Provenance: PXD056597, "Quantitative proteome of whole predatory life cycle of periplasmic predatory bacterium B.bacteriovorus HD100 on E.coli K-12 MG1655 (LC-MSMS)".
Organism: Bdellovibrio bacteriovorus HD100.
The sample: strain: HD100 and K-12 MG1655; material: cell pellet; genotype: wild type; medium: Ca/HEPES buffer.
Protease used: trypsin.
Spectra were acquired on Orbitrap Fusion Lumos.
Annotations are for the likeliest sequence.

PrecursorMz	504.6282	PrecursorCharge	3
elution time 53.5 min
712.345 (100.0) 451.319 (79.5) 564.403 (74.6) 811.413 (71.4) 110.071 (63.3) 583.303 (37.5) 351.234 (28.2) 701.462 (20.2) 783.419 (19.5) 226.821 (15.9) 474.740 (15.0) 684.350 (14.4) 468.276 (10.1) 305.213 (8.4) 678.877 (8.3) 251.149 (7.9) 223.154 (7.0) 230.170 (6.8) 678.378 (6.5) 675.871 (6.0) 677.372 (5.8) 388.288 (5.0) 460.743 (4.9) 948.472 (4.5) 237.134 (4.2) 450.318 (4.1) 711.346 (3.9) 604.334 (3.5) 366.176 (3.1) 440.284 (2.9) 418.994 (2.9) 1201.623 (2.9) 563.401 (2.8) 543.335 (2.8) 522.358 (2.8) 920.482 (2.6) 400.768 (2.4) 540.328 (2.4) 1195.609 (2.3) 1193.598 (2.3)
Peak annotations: immonium H = 110.07; internal HL-CO = 223.15; internal VH = 237.13; internal HL = 251.15; cleaved tag = 305.21; y3(2+) = 351.23; internal EVH = 366.18; y4(2+) = 400.77; a1 = 440.28; y1 = 451.32; b1 = 468.28; b5(2+) = 474.74; y2 = 564.40; b2 = 583.30; a3 = 684.35; y3 = 701.46; b3 = 712.35; a4 = 783.42; b4 = 811.41; a5 = 920.48; b5 = 948.47
Top candidate: [+304.2071]-YDEVHLK[+304.2071]
Certainty: 99%
Calculated mass: 1510.8641 Da; Intensity explained: 86%; Bond coverage: 6 of 6; Taxon: Bdellovibrio bacteriovorus; Stretches of unproven order: none